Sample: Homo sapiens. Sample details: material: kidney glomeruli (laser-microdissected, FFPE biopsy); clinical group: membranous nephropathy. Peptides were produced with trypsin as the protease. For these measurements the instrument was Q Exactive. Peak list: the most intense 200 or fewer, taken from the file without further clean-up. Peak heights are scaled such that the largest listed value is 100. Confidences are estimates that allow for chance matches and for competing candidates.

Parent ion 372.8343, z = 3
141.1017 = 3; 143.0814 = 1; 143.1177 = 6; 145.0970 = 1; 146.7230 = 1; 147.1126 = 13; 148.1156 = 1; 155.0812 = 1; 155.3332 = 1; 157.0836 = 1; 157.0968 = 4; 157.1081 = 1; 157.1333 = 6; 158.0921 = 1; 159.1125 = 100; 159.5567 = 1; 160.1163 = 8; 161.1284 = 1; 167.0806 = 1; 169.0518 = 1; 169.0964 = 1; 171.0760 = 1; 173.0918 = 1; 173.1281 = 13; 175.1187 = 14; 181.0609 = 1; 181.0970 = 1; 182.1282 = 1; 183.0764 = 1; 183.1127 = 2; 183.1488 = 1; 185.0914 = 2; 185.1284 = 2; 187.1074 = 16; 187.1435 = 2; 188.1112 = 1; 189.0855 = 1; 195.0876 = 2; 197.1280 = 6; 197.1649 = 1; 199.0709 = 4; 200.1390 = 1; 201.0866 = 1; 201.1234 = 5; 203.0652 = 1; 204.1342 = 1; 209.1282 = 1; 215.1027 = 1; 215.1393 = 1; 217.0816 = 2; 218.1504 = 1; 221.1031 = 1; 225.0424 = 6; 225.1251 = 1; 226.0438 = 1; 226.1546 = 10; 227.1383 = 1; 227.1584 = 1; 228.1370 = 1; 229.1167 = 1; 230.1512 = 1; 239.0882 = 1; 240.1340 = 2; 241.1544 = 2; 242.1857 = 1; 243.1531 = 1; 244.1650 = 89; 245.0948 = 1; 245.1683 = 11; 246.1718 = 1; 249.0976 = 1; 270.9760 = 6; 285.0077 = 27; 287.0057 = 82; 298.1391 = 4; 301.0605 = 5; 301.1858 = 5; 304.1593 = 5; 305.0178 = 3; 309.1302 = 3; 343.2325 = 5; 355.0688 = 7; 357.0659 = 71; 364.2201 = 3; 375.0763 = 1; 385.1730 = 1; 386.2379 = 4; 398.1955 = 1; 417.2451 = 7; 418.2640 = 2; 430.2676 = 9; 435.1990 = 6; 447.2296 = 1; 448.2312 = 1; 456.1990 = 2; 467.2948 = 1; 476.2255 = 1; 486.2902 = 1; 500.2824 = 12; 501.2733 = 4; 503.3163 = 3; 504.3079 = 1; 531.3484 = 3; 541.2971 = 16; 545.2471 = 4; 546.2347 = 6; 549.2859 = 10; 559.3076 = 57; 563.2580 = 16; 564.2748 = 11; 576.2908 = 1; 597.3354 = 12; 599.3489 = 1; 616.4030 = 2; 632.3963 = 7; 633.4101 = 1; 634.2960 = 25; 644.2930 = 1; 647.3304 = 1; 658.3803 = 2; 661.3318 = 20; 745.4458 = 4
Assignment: GHNFC[+57.0215]AEGPK
ID confidence: 99%
Modified residues: carbamidomethylation on C5; Elemental formula: C47H69N15O15S; Theoretical neutral mass: 1115.4818 Da; Precursor error: -0.7 ppm; Matched intensity: 17%; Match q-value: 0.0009; Source protein: Protein kinase C-binding protein NELL1 (NELL1, Q92832); Protein positions: 391-400; Species: Homo sapiens; Neutral mass: 1115.481 Da; Residues the ladder does not order: G1-H2, C5-E7
Peak identities: y1 147.1126 | y1 isotope 148.1156 | b2 195.0876 | y2-H2O 226.1546 | y2-NH3 227.1383 | y2-H2O isotope 227.1584 | y2 244.1650 | y2 isotope 245.1683 | y2 2nd isotope 246.1718 | y3 301.1858 | b3 309.1302 | b4 456.1990